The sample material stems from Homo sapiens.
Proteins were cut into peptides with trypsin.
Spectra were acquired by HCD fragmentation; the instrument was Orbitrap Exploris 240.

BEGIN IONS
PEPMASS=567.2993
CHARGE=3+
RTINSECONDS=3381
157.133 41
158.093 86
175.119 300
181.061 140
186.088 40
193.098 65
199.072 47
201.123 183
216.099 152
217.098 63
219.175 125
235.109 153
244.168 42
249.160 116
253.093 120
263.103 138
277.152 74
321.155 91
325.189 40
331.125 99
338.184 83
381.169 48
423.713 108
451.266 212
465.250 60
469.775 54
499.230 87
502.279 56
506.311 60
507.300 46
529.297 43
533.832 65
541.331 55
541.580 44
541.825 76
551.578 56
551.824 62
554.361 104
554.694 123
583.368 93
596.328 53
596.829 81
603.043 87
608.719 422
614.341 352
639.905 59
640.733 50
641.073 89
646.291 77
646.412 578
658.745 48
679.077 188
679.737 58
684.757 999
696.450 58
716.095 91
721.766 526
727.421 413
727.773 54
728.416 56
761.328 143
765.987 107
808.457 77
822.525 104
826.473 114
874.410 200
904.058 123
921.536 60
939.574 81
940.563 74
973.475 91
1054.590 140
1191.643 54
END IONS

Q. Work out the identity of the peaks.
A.
y1-NH3 158.09
y1 175.12
a2 235.11
b2 263.10
y2-NH3 321.16
y2 338.18
b6(2+) 381.17
y3 451.27
int DFVH 499.23
y9(2+) 596.33
y4 614.34
b5 646.29
y5 727.42
b6 761.33
y6 826.47
b7 874.41
y7 939.57
b8 973.48
y8 1054.59
y9 1191.64

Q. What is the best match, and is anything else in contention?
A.
#1 FDFVHDLVLYLYR: 0.99